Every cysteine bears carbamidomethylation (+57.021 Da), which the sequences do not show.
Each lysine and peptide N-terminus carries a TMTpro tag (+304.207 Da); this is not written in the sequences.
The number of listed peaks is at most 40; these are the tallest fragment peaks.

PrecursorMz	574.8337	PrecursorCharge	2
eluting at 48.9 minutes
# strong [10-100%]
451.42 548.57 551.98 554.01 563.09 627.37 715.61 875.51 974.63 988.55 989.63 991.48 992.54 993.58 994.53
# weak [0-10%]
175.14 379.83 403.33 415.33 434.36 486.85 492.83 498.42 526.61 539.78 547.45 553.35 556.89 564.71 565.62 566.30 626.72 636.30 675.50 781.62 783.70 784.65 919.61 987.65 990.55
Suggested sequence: ELQEAVR
How sure: tentative, 45%
Precursor neutral mass: 1147.653 Da
Fragment annotation:
175.14  y1
434.36  b1
547.45  b2
675.50  b3
715.61  y6
875.51  b5
974.63  b6

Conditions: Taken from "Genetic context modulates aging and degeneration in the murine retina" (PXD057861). The analysed material came from Mus musculus. Protease: trypsin. MS instrument: Orbitrap Eclipse | fragmentation: CID. MS2 resolution: low (0.5 m/z tolerance).